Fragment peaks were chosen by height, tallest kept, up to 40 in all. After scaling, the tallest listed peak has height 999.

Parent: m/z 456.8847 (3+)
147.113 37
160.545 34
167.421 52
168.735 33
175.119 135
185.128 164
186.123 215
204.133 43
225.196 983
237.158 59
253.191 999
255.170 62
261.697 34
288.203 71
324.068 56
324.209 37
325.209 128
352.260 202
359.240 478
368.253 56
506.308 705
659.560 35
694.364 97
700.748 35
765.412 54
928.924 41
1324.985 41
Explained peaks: y1 (175.12), y2 (288.20), y3 (359.24), y4 (506.31), y6 (694.36), y7 (765.41), a2 (186.12)
Candidate: NVC[Carbamidomethyl]TEAGMFAIR [firm, 99%]
Modifications: carbamidomethylation on C3; Molecular formula: C57H93N17O18S2; Error: -0.2 ppm; Intensity explained: 36%; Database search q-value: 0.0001; Protein match: Probable 26S proteasome regulatory subunit 10B (rpt-4, O17071); Residues: 362-373; Organism: Caenorhabditis elegans

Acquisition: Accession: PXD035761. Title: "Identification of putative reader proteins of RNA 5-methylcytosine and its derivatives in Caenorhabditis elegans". Sample origin: Caenorhabditis elegans. RNA pulldown study to find proteins that read 5-methylcytosine (m5C) and its oxidised derivatives (hm5C, hm5Cm, f5C) in C. elegans. Biotinylated RNA baits carrying modified cytosines in single-strand, double-strand and loop contexts were incubated with whole-worm lysates from gravid adults, with beads-only and unmodified-C baits as controls, in biological triplicate. Sample details: material: whole worm lysate, RNA bait pulldown; time: gravid adult; medium: NGM plates with E. coli HB101. Proteolysis: trypsin. The peptides were measured on Q Exactive. The peak lists were processed by MaxQuant, which moves fragments of known charge to their 1+ m/z.